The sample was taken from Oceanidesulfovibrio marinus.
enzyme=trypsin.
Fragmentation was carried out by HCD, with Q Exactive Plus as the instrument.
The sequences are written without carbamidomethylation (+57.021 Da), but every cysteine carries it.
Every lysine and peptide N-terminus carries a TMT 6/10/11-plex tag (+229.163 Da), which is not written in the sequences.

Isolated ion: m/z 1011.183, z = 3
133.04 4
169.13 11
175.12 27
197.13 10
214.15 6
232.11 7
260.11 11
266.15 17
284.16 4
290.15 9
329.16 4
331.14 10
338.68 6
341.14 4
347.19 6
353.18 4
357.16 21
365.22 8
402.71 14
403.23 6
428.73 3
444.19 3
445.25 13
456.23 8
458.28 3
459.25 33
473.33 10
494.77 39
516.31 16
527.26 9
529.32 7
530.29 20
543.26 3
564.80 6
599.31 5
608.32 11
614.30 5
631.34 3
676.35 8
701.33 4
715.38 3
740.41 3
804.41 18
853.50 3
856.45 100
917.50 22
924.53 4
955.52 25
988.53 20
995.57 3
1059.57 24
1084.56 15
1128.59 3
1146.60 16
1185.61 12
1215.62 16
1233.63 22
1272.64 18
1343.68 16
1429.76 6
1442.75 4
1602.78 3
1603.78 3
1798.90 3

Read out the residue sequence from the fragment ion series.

The precursor is at m/z 1011.183, its charge is 3+, and its neutral mass is 3030.527 Da.

y ions read from the C-terminal end; the starting point is water plus a proton (19.018):
y1 175.12: +156.10 = R
y2 290.15: +115.03 = D
y3 403.23: +113.08 = L/I
y4 516.31: +113.08 = L/I
y5 631.34: +115.03 = D
y7 856.45: +225.11 = a gap (could be P + Q, in either order)
y8 955.52: +99.07 = V
y9 1084.56: +129.04 = E
y10 1185.61: +101.05 = T
y11 1272.64: +87.03 = S
y12 1343.68: +71.04 = A
y13 1442.75: +99.07 = V
y14 1602.78: +160.03 = C(+57.02)
y16 1798.90: +196.12 = a gap (could be P + V, in either order)
From the final y ion to the whole peptide (MH+): 1232.63 = an open gap

b ladder, read from the N-terminal end, beginning with a proton (1.007):
b2 458.28: +457.27 = a gap (could be D + L/I, or E + V, or M + P, after taking off the terminal +229.16, in either order)
b3 529.32: +71.04 = A
b4 676.35: +147.03 = M(+15.99)
b5 804.41: +128.06 = Q
b6 917.50: +113.09 = L/I
b7 988.53: +71.03 = A
b8 1059.57: +71.04 = A
b9 1146.60: +87.03 = S
b10 1233.63: +87.03 = S
b12 1429.76: +196.13 = a gap (could be P + V, in either order)

Result: (457.27 Da)AM[Oxidation]QLAASS(196.13 Da)CVASTEV(225.11 Da)DLLDR, incomplete where a mass is shown. L is written for L/I.

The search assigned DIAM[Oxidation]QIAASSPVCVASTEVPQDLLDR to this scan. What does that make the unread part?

The gap of 457.27 is [TMT6plex]-DI, calculated 457.274.
The gap of 196.13 is PV, calculated 196.121.
The gap of 225.11 is PQ, calculated 225.111.
Its calculated mass is 3030.520 Da, and the precursor gives 3030.527.

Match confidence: 0.99
Peaks accounted for:
y_1+: 175.12
y_2+: 290.15
y_3+: 403.23
y_4+: 516.31
y_5+: 631.34
y_7+: 856.45
y_7++: 428.73
y_8+: 955.52
y_9+: 1084.56
y_10+: 1185.61
y_11+: 1272.64
y_12+: 1343.68
y_13+: 1442.75
y_14+: 1602.78
y_16+: 1798.90
b_2+: 458.28
b_3+: 529.32
b_4+: 676.35
b_5+: 804.41
b_6+: 917.50
b_7+: 988.53
b_8+: 1059.57
b_9+: 1146.60
b_10+: 1233.63
b_12+: 1429.76
b_5-CH4SO+: 740.41
b_6-CH4SO+: 853.50
b_7-CH4SO+: 924.53
b_8-CH4SO+: 995.57
b_9-H2O+: 1128.59
b_10-H2O+: 1215.62
int(PV-CO): 169.13
int(PV): 197.13
int(VC-CO): 232.11
int(VC): 260.11
int(SPV-H2O): 266.15
int(SPV): 284.16
int(CVA): 331.14
int(PQD): 341.14
int(PVC): 357.16
int(SPVC): 444.19
int(PVCV): 456.23
int(PVCVA): 527.26
int(PVCVAS): 614.30
C(cam) immonium: 133.04
y_14+ 13C: 1603.78